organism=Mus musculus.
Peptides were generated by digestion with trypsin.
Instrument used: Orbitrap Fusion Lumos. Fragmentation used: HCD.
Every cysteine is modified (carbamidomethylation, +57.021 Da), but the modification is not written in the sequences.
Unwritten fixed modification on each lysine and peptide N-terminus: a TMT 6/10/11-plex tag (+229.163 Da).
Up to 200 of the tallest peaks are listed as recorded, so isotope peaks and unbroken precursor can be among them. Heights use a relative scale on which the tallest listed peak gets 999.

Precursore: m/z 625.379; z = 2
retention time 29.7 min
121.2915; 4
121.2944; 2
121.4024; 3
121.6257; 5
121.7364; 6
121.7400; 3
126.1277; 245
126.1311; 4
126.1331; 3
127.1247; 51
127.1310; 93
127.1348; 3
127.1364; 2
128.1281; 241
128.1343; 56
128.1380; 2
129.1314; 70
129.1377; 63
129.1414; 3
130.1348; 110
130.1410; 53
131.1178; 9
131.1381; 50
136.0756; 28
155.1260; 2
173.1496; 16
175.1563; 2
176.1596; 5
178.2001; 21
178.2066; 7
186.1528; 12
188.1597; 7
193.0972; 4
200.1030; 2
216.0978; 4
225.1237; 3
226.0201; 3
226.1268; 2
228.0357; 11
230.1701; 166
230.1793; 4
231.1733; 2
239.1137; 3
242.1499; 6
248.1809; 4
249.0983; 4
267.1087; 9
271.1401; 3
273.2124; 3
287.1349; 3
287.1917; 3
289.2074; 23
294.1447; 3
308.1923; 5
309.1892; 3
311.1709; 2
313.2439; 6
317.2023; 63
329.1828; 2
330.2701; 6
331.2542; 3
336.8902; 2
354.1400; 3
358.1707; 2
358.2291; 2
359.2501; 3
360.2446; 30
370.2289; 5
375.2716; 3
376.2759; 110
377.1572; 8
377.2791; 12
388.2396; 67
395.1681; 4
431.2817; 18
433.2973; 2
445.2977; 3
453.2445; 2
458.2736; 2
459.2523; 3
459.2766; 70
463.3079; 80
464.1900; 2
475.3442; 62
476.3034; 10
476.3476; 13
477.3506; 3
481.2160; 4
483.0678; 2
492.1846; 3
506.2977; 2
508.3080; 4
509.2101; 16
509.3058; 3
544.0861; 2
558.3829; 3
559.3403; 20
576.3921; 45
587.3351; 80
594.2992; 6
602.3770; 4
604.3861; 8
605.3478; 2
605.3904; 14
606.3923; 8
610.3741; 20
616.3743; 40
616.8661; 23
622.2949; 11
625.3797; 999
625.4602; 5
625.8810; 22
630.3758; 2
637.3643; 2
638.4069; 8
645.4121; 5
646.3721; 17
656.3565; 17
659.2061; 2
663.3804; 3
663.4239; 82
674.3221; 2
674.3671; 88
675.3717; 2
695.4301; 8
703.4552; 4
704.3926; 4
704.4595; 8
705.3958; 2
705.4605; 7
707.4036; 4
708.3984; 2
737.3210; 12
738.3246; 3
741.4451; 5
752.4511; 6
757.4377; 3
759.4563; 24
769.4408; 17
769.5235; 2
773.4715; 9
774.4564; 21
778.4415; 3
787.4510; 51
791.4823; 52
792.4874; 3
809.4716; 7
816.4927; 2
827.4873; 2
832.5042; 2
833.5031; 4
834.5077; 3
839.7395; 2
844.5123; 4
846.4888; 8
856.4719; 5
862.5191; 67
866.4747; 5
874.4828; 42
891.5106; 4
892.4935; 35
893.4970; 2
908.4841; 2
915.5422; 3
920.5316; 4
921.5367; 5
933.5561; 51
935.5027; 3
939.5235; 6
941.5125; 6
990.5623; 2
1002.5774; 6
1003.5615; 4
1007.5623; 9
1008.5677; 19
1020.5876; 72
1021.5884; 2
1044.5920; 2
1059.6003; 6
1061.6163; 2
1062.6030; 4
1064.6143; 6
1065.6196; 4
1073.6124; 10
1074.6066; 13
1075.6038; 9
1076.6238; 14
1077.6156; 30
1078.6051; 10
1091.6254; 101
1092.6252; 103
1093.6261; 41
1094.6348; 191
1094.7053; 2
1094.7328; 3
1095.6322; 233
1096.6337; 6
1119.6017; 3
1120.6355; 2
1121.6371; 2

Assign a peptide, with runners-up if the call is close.
  SAAQSLSK (prob. 0.99)

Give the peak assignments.
376.2759 is y(1), 463.3079 is y(2), 576.3921 is y(3), 663.4239 is y(4), 791.4823 is y(5), 862.5191 is y(6), 933.5561 is y(7), 317.2023 is b(1), 388.2396 is b(2), 459.2766 is b(3), 587.3351 is b(4), 674.3671 is b(5), 787.4510 is b(6), 874.4828 is b(7), 359.2501 is y(1)-NH3, 445.2977 is y(2)-H2O, 558.3829 is y(3)-H2O, 645.4121 is y(4)-H2O, 773.4715 is y(5)-H2O, 774.4564 is y(5)-NH3, 844.5123 is y(6)-H2O, 915.5422 is y(7)-H2O, 458.2736 is y(7)-H2O++, 370.2289 is b(2)-H2O, 656.3565 is b(5)-H2O, 769.4408 is b(6)-H2O, 856.4719 is b(7)-H2O, 289.2074 is a(1), 360.2446 is a(2), 431.2817 is a(3), 559.3403 is a(4), 646.3721 is a(5), 759.4563 is a(6), 846.4888 is a(7), 616.3743 is precursor-H2O++, 616.8661 is precursor-NH3++, 625.3797 is precursor++, 200.1030 is int. AQ, 216.0978 is int. QS, 271.1401 is int. AAQ, 287.1349 is int. AQS, 311.1709 is int. QSL-H2O, 329.1828 is int. QSL, 358.1707 is int. AAQS, 230.1701 is tag ion, 126.1277 is reporter, 126.1311 is reporter, 126.1331 is reporter, 127.1247 is reporter, 127.1310 is reporter, 127.1348 is reporter, 127.1364 is reporter, 128.1281 is reporter, 128.1343 is reporter, 128.1380 is reporter, 129.1314 is reporter, 129.1377 is reporter, 129.1414 is reporter, 130.1348 is reporter, 130.1410 is reporter, 131.1381 is reporter, 231.1733 is tag ion 13C, 377.2791 is y(1) 13C, 625.8810 is precursor++ 13C, 675.3717 is b(5) 13C, 792.4874 is y(5) 13C

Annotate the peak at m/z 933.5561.
The peak at m/z 933.5561 is y(7): the last 7 residues (AAQSLSK), charge 1+.

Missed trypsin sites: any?
It has none.

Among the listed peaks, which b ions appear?
b1, b2, b3, b4, b5, b6 and b7.

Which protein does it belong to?
Peroxisomal acyl-coenzyme A oxidase 1 (Acox1, Q9R0H0), residues 288 to 295; number of other genes with the same peptide: 2.